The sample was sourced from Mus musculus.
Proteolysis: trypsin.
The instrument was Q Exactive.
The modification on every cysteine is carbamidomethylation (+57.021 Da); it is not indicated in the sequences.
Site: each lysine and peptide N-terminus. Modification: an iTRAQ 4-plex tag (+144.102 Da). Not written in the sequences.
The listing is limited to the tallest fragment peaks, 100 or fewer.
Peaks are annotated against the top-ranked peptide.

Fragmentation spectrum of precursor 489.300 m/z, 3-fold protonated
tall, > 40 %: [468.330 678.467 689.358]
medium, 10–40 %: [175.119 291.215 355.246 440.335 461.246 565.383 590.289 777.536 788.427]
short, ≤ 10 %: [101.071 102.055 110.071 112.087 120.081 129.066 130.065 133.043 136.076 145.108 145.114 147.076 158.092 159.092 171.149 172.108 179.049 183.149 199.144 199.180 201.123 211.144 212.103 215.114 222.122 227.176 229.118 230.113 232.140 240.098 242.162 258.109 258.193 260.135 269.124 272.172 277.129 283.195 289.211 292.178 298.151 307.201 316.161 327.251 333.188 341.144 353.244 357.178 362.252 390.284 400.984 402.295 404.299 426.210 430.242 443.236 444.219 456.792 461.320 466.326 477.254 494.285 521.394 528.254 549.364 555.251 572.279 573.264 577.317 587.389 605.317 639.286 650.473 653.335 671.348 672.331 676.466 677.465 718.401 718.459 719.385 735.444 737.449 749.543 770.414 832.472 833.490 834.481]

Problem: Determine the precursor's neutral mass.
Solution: 1464.878 Da, which is the difference m/z − 1.00728 multiplied by 3.

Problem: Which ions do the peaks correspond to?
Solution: 175.12 -> y1; 232.14 -> y2; 333.19 -> y3; 461.25 -> y4; 590.29 -> y5; 689.36 -> y6; 788.43 -> y7; 242.16 -> b1; 355.25 -> b2; 468.33 -> b3; 565.38 -> b4; 678.47 -> b5; 777.54 -> b6; 158.09 -> y1-NH3; 215.11 -> y2-NH3; 316.16 -> y3-NH3; 443.24 -> y4-H2O; 444.22 -> y4-NH3; 222.12 -> y4-H2O^2; 572.28 -> y5-H2O; 573.26 -> y5-NH3; 671.35 -> y6-H2O; 672.33 -> y6-NH3; 770.41 -> y7-H2O; 327.25 -> a2; 440.34 -> a3; 650.47 -> a5; 749.54 -> a6; 171.15 -> internal VV-CO; 183.15 -> internal IP-CO; 199.14 -> internal VV; 199.18 -> internal LI-CO; 201.12 -> internal VE-CO; 211.14 -> internal IP; 212.10 -> internal QT-H2O; 227.18 -> internal LI; 229.12 -> internal VE; 230.11 -> internal QT; 240.10 -> internal EQ-H2O; 258.11 -> internal EQ; 357.18 -> internal VEQ; 101.07 -> Q immonium; 102.06 -> E immonium; 112.09 -> R-NH3 immonium; 145.11 -> whole tag

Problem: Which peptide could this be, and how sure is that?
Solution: PLIPIVVEQTGR [0.99]

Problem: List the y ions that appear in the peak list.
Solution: y1, y2, y3, y4, y5, y6 and y7.

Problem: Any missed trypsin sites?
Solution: None.